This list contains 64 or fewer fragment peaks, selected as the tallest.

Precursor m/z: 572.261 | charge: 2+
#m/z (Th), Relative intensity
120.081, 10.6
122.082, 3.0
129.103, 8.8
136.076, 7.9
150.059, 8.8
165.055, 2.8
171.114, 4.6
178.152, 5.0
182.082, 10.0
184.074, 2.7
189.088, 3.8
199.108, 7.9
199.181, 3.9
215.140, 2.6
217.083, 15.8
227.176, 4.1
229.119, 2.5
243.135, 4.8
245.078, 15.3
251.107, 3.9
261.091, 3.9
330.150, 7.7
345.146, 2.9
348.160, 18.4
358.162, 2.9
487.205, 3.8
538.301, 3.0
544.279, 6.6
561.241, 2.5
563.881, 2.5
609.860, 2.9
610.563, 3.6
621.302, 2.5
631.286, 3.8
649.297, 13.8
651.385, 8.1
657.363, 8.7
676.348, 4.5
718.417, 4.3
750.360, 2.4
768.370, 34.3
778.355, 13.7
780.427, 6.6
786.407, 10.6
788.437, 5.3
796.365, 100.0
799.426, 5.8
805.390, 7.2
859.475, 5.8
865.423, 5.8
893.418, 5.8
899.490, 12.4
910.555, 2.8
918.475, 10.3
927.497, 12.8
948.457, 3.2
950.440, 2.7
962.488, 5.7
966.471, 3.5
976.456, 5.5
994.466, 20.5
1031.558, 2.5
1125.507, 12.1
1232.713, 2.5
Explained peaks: 796.37 [b6]; 768.37 [a6]; 994.47 [b8]; 348.16 [y3]; 649.30 [b5]; 778.36 [b6-H2O]; 120.08 [imm. F]; 150.06 [y1]; 330.15 [y3-H2O]; 893.42 [b7]; 865.42 [a7]; 976.46 [b8-H2O]; 251.11 [y2]; 631.29 [b5-H2O]; 966.47 [a8]; 621.30 [a5]
Top candidate: EERSFFPTM 0.99
PTMs: none | Molecular formula: C51H74N12O16S | Intensity explained: 48% | Bond coverage: 4 of 8 | Protein: Proline-rich protein 12 (PRR12, Q9ULL5) | Residues: 942-950
Another precursor seems to contribute: SEFELLRSY/2 at m/z 572.29, with 182.08 [y1]; 217.08 [b2]; 538.30 [y4]; 651.39 [y5]; 780.43 [y6]; 927.50 [y7]

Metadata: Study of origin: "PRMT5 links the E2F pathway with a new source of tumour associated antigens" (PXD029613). Source species: Homo sapiens. Immunopeptidomics of HLA class I peptides from HCT116 colon cancer cells treated with the PRMT5 inhibitor T1-44 or DMSO vehicle. The aim is to find retained-intron-derived peptides presented on MHC class I after PRMT5 inhibition. Recorded for this sample: strain: HCT116; material: colon cancer cells. No protease step here; the peptides were measured undigested. MS instrument: Orbitrap Fusion Lumos.